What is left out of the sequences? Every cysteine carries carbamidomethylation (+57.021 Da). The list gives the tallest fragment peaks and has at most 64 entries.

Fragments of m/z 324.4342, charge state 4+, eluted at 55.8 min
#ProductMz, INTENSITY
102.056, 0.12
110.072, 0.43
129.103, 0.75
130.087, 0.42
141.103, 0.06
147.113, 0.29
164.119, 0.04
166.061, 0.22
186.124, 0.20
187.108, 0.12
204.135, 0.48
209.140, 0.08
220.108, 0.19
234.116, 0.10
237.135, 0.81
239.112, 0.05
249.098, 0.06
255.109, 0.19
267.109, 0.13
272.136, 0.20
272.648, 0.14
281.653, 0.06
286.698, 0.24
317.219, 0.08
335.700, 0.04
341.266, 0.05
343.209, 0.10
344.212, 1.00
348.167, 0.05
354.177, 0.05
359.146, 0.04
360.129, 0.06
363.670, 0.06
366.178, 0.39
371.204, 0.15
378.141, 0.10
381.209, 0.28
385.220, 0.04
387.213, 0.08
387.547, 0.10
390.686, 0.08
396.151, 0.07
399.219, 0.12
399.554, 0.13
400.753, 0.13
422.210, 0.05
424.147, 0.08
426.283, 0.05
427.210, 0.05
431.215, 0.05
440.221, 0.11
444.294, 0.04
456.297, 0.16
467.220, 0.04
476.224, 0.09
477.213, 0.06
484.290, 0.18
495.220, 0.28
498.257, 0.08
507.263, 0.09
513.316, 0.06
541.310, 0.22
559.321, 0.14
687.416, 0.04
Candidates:
#1 VHEEIDRVIGK, probability 0.99
Modifications: none
Molecular formula: C56H95N17O18
Monoisotopic mass: 1293.7041 Da
Error: +2.8 ppm
Explained intensity: 71%
Backbone bonds with an ion: 10 of 10
Measured neutral mass: 1293.708 Da
Residues whose order the peaks leave open: none
Assignments:
* 102.06 = immonium E
* 110.07 = immonium H
* 129.10 = y1-H2O
* 130.09 = y1-NH3
* 147.11 = y1
* 186.12 = y2-H2O
* 187.11 = y2-NH3
* 204.14 = y2
* 209.14 = a2
* 237.14 = b2
* 239.11 = HE-CO internal
* 249.10 = HE-H2O internal
* 267.11 = HE internal
* 272.14 = DR internal
* 286.70 = y5^2
* 317.22 = y3
* 335.70 = y6-NH3^2
* 344.21 = y6^2
* 348.17 = b3-H2O
* 366.18 = b3
* 371.20 = DRV internal
* 378.14 = HEE-H2O internal
* 385.22 = IDR internal
* 396.15 = HEE internal
* 399.22 = y10^3
* 399.55 = y10^3 M+1
* 400.75 = y7^2
* 426.28 = RVIG internal
* 431.22 = b7-H2O^2
* 440.22 = b7^2
* 477.21 = b4-H2O
* 484.29 = IDRV internal
* 495.22 = b4
* 687.42 = y6

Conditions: Sampled organism(s): Homo sapiens. Recorded for this sample: method: Q Exactive, LC-MS/MS. Proteolytic enzyme: trypsin. These are HCD spectra.